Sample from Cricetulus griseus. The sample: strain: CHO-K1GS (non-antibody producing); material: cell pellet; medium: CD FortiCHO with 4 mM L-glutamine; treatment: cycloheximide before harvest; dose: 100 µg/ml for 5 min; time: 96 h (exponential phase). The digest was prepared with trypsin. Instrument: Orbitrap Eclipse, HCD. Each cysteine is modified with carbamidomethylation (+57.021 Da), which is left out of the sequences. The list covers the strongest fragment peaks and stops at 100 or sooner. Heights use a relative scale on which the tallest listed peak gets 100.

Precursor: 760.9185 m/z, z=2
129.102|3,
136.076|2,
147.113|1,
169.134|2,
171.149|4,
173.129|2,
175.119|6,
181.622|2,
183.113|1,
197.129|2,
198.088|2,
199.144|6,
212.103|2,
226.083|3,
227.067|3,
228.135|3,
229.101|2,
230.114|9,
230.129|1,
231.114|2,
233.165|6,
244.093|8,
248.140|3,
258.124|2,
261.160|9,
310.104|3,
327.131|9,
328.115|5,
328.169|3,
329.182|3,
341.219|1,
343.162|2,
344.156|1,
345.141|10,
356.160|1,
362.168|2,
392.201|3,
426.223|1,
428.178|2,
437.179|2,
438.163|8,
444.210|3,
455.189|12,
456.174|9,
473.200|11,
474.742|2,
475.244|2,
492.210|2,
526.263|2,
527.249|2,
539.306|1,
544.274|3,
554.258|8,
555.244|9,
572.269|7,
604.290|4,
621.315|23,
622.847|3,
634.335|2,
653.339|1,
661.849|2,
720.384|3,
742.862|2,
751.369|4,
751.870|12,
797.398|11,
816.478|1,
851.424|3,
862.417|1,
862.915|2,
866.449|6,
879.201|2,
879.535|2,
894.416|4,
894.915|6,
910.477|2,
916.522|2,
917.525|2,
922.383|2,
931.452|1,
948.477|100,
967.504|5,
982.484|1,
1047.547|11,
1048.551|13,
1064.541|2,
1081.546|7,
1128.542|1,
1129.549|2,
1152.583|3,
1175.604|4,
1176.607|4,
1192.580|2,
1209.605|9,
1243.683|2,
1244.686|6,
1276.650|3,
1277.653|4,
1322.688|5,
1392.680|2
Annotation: 175.119 (y1 +R) | 634.335 (y5) | 797.398 (y6 +Y) | 910.477 (y7 +I) | 967.504 (y8 +G) | 1081.546 (y9 +N) | 1152.583 (y10 +A) | 1209.605 (y11 +G) | 1322.688 (y12 +L) | 661.849 (y12^2+) | 199.144 (b2 +VV) | 1192.580 (y11-NH3) | 653.339 (y12-NH3^2+) | 171.149 (a2) | 136.076 (immonium Y)
Rank 1: VVLGANGIYSCLVR
Match probability: 90%
Bond coverage: 9 of 13; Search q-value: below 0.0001; Taxon: Cricetulus griseus; Precursor neutral mass: 1519.822 Da; Residues the ladder does not order: S10-V13
Probably mixed in: QDTQVPMVPYWR (2+, m/z 760.37): 244.093 (b2) | 345.141 (b3) | 473.200 (b4) | 572.269 (b5) | 621.315 (y4) | 720.384 (y5) | 851.424 (y6) | 948.477 (y7) | 1047.547 (y8) | 1175.604 (y9) | 1276.650 (y10)